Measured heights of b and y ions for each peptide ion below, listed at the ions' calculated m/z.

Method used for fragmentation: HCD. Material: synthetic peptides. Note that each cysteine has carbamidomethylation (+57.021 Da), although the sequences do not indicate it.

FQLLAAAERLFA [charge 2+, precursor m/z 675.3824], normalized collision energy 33
237.123	5	y2
276.134	100	b2
389.218	36	b3
500.782	3	b9++
502.302	4	b4
506.309	7	y4
573.340	2	b5
635.351	8	y5
706.388	22	y6
777.425	45	y7
848.462	78	y8
961.547	52	y9
1000.557	4	b9
1074.631	56	y10
1113.641	3	b10

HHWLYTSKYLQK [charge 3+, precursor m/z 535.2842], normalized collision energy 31
138.066	5	b2++
147.113	43	y1
231.106	8	b3++
275.125	100	b2
275.171	12	y2
287.648	15	b4++
340.211	5	y5++
369.180	10	b5++
383.727	15	y6++
388.255	18	y3
419.703	10	b6++
434.250	18	y7++
461.204	50	b3
515.782	15	y8++
527.267	2	b8++
551.319	48	y4
572.324	8	y9++
574.288	88	b4
608.799	10	b9++
665.364	30	y10++
679.414	20	y5
729.370	8	b11++
733.893	32	y11++
737.352	27	b5
766.446	40	y6
838.399	8	b6
867.493	40	y7
925.432	8	b7
1030.557	25	y8
1053.526	5	b8
1143.641	10	y9
1329.720	2	y10

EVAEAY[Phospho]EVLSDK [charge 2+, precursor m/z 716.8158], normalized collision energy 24
147.113	14	y1
229.118	40	b2
262.140	12	y2
300.155	17	b3
349.172	58	y3
429.198	12	b4
462.256	28	y4
500.235	3	b5
502.720	13	y8++
561.324	13	y5
567.242	36	y9++
602.760	92	y10++
652.294	7	y11++
690.367	11	y6
872.307	2	b7
933.396	52	y7
971.376	3	b8
1004.434	100	y8
1084.460	6	b9
1133.476	25	y9
1204.513	80	y10

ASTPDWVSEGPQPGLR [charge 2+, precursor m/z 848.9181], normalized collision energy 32
159.076	1	b2
175.119	6	y1
345.224	2	y3
442.277	33	y4
613.320	2	y11++
658.283	2	b6
667.389	19	y6
719.360	12	y13++
724.410	52	y7
757.352	1	b7
769.884	3	y14++
853.453	19	y8
940.485	100	y9
1039.553	42	y10
1225.632	19	y11
1340.659	8	y12
1437.712	15	y13

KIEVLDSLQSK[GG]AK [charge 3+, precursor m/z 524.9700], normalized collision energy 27
147.113	5	y1
218.150	10	y2
242.186	2	b2
274.164	3	y4++
292.194	2	b5++
338.193	10	y5++
349.708	4	b6++
371.229	5	b3
393.224	6	b7++
394.735	6	y6++
438.251	3	y7++
449.766	2	b8++
460.288	17	y3
470.297	17	b4
495.764	1	y8++
513.795	1	b9++
547.320	100	y4
552.306	2	y9++
557.311	3	b10++
583.381	16	b5
666.362	2	y11++
675.378	91	y5
678.380	2	b11++
698.408	33	b6
785.440	83	b7
788.462	6	y6
875.495	4	y7
898.524	26	b8
990.521	4	y8
1026.583	4	b9
1103.605	1	y9

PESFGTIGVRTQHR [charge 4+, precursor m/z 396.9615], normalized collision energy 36
175.119	41	y1
227.103	24	b2
312.178	6	y2
314.135	19	b3
349.196	4	y5++
398.730	6	y6++
427.241	100	y7++
440.236	5	y3
461.203	3	b4
483.783	23	y8++
534.307	3	y9++
541.284	14	y4
562.818	3	y10++
636.352	1	y11++
697.385	5	y5

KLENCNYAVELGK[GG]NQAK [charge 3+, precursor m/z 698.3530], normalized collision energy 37
147.113	25	y1
218.150	23	y2
242.186	10	b2
243.140	9	b4++
323.155	4	b5++
346.208	22	y3
351.698	9	y5++
371.229	24	b3
380.176	15	b6++
436.751	11	y7++
460.251	85	y4
461.708	45	b7++
485.272	25	b4
497.227	6	b8++
645.302	24	b5
702.389	44	y5
872.495	83	y7
922.409	74	b7
993.446	100	b8
1001.537	62	y8
1092.514	23	b9
1100.606	36	y9
1171.643	10	y10
1221.557	16	b10
1334.706	3	y11

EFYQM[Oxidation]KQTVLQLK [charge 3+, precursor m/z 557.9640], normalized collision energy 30
147.113	29	y1
251.173	2	y4++
260.197	41	y2
277.118	17	b2
300.708	4	y5++
388.255	23	y3
479.308	14	y8++
501.340	100	y4
552.826	51	y9++
600.408	59	y5
616.855	14	y10++
698.387	82	y11++
701.456	69	y6
771.921	8	y12++
829.514	17	y7
843.371	3	b6
957.609	9	y8
1104.645	5	y9

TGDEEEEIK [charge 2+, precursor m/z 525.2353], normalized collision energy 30
147.113	58	y1
159.076	70	b2
260.197	34	y2
274.103	38	b3
389.239	10	y3
403.146	8	b4
518.282	27	y4
532.189	4	b5
647.325	44	y5
661.231	3	b6
776.367	50	y6
790.274	7	b7
891.394	94	y7
948.416	100	y8